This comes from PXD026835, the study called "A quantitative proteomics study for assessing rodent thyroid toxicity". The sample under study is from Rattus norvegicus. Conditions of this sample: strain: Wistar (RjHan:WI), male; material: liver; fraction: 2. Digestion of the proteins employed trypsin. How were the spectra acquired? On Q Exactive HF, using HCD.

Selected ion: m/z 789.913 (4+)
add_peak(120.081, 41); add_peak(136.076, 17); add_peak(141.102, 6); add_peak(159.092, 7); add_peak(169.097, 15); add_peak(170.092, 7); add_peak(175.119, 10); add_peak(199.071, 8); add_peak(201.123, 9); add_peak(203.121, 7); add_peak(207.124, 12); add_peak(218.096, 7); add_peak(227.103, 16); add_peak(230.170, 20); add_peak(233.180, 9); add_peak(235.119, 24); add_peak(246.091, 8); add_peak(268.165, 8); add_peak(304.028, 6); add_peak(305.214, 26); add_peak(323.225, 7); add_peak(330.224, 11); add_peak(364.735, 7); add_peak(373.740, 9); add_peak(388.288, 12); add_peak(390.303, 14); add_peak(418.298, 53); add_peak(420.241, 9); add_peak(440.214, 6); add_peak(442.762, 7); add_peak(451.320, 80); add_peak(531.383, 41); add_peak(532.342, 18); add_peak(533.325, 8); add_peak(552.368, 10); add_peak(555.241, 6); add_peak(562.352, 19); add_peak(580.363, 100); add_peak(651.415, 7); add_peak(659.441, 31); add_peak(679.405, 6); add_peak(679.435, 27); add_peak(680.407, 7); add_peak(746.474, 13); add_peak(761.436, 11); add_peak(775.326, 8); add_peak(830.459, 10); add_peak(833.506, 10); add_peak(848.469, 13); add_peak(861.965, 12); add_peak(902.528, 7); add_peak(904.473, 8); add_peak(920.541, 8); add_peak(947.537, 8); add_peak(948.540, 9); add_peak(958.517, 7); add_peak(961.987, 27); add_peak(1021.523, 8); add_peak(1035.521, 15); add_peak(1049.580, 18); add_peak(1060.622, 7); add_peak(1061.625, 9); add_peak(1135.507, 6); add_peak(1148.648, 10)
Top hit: [TMTpro]-ILQSSSEVGYDAMLGDFVNM[Oxidation]VEK[TMTpro] [possible] or [TMTpro]-ILQSSSEVGYDAM[Oxidation]LGDFVNMVEK[TMTpro] [unlikely]
Measured neutral mass: 3155.623 Da
Marked peaks, assuming the first: imm. F at 120.081, imm. Y at 136.076, whole tag at 305.214, a1 at 390.303, b1 at 418.298, y1 at 451.320, b2 at 531.383, y2-H2O at 562.352, y2 at 580.363, b3 at 659.441, y3 at 679.435, b4 at 746.474, b5 at 833.506, b6-H2O at 902.528, b6 at 920.541, b7 at 1049.580, b8 at 1148.648
Probable second peptide in the scan: [TMTpro]-DLLDSVLPHLYNETK[TMTpro] [z=3] - b2 at 533.325, y2 at 552.368, b4 at 761.436, b5 at 848.469, b6 at 947.537, y5 at 958.517, b7 at 1060.622